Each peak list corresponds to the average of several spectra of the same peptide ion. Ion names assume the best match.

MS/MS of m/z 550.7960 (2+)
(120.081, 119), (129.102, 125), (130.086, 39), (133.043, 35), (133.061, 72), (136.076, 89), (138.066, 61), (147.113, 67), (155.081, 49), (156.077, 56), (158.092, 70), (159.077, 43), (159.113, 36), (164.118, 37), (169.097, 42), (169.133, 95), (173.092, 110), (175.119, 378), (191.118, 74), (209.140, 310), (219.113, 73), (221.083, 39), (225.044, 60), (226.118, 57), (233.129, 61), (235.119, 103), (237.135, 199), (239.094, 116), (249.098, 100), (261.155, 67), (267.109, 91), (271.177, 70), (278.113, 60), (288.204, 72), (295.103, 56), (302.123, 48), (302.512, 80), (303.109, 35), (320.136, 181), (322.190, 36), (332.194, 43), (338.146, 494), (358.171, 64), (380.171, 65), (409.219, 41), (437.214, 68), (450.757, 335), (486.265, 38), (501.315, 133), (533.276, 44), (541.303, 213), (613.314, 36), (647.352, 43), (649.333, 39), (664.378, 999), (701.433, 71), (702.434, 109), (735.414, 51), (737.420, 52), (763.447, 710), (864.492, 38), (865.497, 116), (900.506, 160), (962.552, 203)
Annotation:
175.119 → y1 +R
288.204 → y2 +L
501.315 → y4 +NV
664.378 → y5 +Y
763.447 → y6 +V
900.506 → y7 +H
450.757 → y7(2+)
338.146 → b3 +AEH
437.214 → b4 +V
219.113 → b4(2+)
158.092 → y1-17
271.177 → y2-17
647.352 → y5-17
320.136 → b3-18
173.092 → a2
409.219 → a4
209.140 → int(HV-28)
237.135 → int(HV)
249.098 → int(EH-18)
267.109 → int(EH)
278.113 → int(YN)
136.076 → immonium Y
Sequence: AEHVYNVLR
Assignment confidence: very high, 99%
PTMs: none | Intensity explained: 62% | Cleavages seen: 6 of 8

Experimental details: Source species: Escherichia coli. The method of fragmentation was HCD.